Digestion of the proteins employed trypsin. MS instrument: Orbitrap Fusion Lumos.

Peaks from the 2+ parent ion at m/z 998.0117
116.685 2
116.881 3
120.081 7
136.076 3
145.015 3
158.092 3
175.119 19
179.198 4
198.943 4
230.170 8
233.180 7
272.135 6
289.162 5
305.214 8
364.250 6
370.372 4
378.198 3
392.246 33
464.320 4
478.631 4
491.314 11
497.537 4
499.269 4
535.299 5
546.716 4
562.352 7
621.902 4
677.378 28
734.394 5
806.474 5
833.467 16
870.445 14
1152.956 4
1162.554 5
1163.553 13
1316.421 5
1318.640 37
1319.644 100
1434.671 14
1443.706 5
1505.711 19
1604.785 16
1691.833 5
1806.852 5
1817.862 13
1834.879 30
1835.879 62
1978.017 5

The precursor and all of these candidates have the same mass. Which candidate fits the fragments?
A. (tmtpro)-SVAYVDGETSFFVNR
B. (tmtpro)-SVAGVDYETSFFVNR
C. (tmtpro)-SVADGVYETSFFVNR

C: (tmtpro)-SVADGVYETSFFVNR.

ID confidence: 99%
Annotated peaks: y11 at 1318.640, b1 at 392.246, b4 at 677.378, y1 at 175.119, b6 at 833.467, y7 at 870.445, b2 at 491.314, intact tag at 305.214, b3 at 562.352, imm. F at 120.081, y2-NH3 at 272.135, a1 at 364.250, y2 at 289.162, b5 at 734.394, y9 at 1162.554, y4 at 535.299, y1-NH3 at 158.092, imm. Y at 136.076